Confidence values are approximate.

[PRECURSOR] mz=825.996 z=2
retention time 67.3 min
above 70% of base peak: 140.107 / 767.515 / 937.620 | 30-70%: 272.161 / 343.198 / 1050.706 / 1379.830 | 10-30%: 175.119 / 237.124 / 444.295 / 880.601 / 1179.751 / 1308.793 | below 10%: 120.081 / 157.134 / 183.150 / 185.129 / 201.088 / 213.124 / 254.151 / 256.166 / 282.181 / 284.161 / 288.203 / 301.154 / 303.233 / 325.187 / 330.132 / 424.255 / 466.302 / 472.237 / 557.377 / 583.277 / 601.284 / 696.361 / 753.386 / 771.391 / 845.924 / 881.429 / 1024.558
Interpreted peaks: 175.119 [y1 +R], 288.203 [y2 +L], 444.295 [y4 +GV], 557.377 [y5 +L], 767.515 [y7 +PI], 880.601 [y8 +L], 937.620 [y9 +G], 1050.706 [y10 +L], 1179.751 [y11 +E], 1308.793 [y12 +E], 1379.830 [y13 +A], 272.161 [b2 +SK[Propionyl]], 343.198 [b3 +A], 472.237 [b4 +E], 601.284 [b5 +E], 771.391 [b7 +LG], 254.151 [b2-H2O], 325.187 [b3-H2O], 583.277 [b5-H2O], 696.361 [b6-H2O], 753.386 [b7-H2O], 201.088 [internal-AE], 256.166 [internal-K[Propionyl]A], 330.132 [internal-AEE]
Best match: SK[Propionyl]AEELGLPILGVLR
Confidence: high, 90%
Modifications: propionylation on K2
Cleavages seen: 11 of 14
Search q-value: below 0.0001
Precursor neutral mass: 1649.977 Da
Stretches of unproven order: S1-K2, P9-I10, G12-V13

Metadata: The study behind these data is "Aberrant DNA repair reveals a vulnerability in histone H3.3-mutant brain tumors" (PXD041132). Sampled organism(s): Homo sapiens. Experimental condition: strain: U2OS; material: cells (histone gel bands from total extract). Protease: trypsin. Precursors were fragmented using HCD; instrument: Q Exactive HF.